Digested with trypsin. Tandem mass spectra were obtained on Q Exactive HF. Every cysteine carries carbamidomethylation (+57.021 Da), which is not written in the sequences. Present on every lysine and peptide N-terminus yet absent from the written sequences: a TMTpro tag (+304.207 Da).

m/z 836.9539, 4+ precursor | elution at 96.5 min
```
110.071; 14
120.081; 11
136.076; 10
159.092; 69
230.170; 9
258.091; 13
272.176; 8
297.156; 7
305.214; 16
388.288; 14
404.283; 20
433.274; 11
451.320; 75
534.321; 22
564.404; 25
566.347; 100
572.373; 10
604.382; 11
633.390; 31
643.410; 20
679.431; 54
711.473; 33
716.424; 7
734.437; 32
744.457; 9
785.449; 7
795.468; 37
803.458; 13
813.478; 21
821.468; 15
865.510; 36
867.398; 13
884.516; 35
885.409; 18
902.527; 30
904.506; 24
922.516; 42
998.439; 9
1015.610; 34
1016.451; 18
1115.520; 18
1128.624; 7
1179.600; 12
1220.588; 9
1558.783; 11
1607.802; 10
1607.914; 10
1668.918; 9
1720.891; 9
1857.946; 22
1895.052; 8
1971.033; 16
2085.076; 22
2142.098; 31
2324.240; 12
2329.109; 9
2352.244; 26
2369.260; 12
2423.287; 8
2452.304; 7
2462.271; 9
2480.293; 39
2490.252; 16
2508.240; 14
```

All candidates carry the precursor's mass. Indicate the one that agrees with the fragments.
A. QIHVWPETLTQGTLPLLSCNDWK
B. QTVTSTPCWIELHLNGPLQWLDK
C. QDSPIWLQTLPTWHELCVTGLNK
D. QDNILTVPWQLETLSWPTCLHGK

B. Matched b and y fragment ions: 2 for A, 20 for B, 2 for C and 2 for D.

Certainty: 99%
Peak annotations: 566.347 is y2, 451.320 is y1, 159.092 is immonium W, 679.431 is y3, 922.516 is b6, 2480.293 is b19, 865.510 is y4, 734.437 is b4, 2142.098 is b16, 633.390 is b3, 2352.244 is b18, 904.506 is b6-H2O, 1857.946 is b13, 534.321 is b2, 2085.076 is b15, 1971.033 is b14, 305.214 is whole tag, 821.468 is b5, 110.071 is immonium H, 258.091 is PC internal, 803.458 is b5-H2O, 1179.600 is b8, 2324.240 is a18, 433.274 is b1, 1607.802 is b11, 2462.271 is b19-H2O, 1720.891 is b12, 2423.287 is y17, 2452.304 is a19, 716.424 is b4-H2O